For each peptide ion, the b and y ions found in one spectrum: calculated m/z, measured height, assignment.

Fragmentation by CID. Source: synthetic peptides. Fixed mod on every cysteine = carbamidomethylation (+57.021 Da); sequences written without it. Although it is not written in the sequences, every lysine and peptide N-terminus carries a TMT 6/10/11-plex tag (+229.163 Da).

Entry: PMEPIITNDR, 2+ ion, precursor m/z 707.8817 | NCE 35
290.146 1 y2
309.664 1 y5 2+
327.223 2 b1
404.189 3 y3
458.263 18 b2
505.237 9 y4
544.774 2 y9 2+
587.306 83 b3
618.321 8 y5
684.359 10 b4
731.405 3 y6
797.443 39 b5
828.457 100 y7
910.527 37 b6
957.500 15 y8
1011.575 10 b7
1088.541 11 y9
1125.618 5 b8
1240.645 61 b9

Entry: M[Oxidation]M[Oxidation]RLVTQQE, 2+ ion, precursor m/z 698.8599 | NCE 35
276.119 22 y2
377.206 12 b1
397.217 5 b4 2+
404.178 7 y3
446.751 7 b5 2+
497.275 15 b6 2+
505.225 56 y4
524.241 2 b2
561.304 80 b7 2+
604.294 15 y5
625.333 100 b8 2+
680.342 27 b3
717.378 15 y6
793.426 7 b4
873.479 12 y7
892.495 54 b5
993.542 17 b6
1020.514 12 y8
1121.601 15 b7

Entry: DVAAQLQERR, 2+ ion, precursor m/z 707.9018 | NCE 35
331.220 12 y2
345.197 12 b1
415.236 1 y6 2+
444.266 3 b2
515.303 3 b3
535.807 100 y9 2+
586.340 3 b4
588.321 1 y4
620.846 13 b9 2+
714.398 2 b5
827.482 4 b6
829.464 1 y6
900.501 1 y7
955.541 3 b7
971.538 2 y8
1070.607 10 y9
1084.584 19 b8
1240.685 31 b9

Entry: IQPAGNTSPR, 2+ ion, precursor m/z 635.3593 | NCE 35
272.172 4 y2
316.162 8 y6 2+
343.254 55 b1
359.204 6 y3
400.206 1 y8 2+
460.251 3 y4
464.236 3 y9 2+
471.313 81 b2
568.366 7 b3
574.294 3 y5
631.316 3 y6
639.403 4 b4
696.424 6 b5
702.353 4 y7
799.406 100 y8
810.467 9 b6
911.515 18 b7
927.464 66 y9
998.547 28 b8
1095.600 9 b9

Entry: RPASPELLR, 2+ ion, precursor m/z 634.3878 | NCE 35
288.203 1 y2
369.727 5 b5 2+
386.271 48 b1
401.287 33 y3
434.248 7 b6 2+
441.756 3 y8 2+
483.324 1 b2
490.790 11 b7 2+
530.330 2 y4
547.332 26 b8 2+
554.361 2 b3
641.393 1 b4
714.414 2 y6
738.446 1 b5
785.452 1 y7
867.489 32 b6
882.504 100 y8
980.573 5 b7
1093.657 26 b8

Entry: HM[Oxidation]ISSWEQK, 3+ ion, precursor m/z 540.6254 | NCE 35
252.671 5 y2 2+
257.636 3 b2 2+
314.178 9 b3 2+
317.192 5 y3 2+
357.694 15 b4 2+
367.229 6 b1
376.276 46 y1
401.210 9 b5 2+
410.232 15 y4 2+
453.748 6 y5 2+
494.250 14 b6 2+
497.264 33 y6 2+
504.334 73 y2
514.265 11 b2
553.806 1 y7 2+
558.771 100 b7 2+
622.800 52 b8 2+
627.349 15 b3
633.377 37 y3
714.381 13 b4
801.413 15 b5
819.456 6 y4
906.488 6 y5
987.492 8 b6
993.520 2 y6
1116.535 3 b7

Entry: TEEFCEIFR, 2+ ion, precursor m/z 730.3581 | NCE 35
322.187 7 y2
331.218 13 b1
435.271 43 y3
436.210 8 y6 2+
460.260 33 b2
564.314 9 y4
565.253 3 y8 2+
589.303 56 b3
724.345 5 y5
736.371 22 b4
871.413 50 y6
896.402 19 b5
1000.456 40 y7
1025.445 100 b6
1129.498 27 y8
1138.529 63 b7
1285.597 36 b8

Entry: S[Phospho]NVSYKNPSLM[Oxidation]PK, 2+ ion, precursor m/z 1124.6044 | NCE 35
376.276 20 y1
397.169 2 b1
473.328 100 y2
511.211 1 b2
610.280 10 b3
620.364 29 y3
666.342 3 b7 2+
694.920 3 y8 2+
697.312 6 b4
714.868 2 b8 2+
733.448 12 y4
776.452 4 y9 2+
820.480 12 y5
860.375 2 b5
869.502 3 y11 2+
888.444 8 b11 2+
917.533 77 y6
926.524 46 y12 2+
936.970 3 b12 2+
1031.576 33 y7
1217.633 19 b6
1331.676 50 b7
1388.834 10 y8
1515.761 2 b9
1551.897 15 y9
1628.845 10 b10
1638.929 18 y10
1737.997 4 y11
1775.880 28 b11
1852.040 5 y12
1872.933 1 b12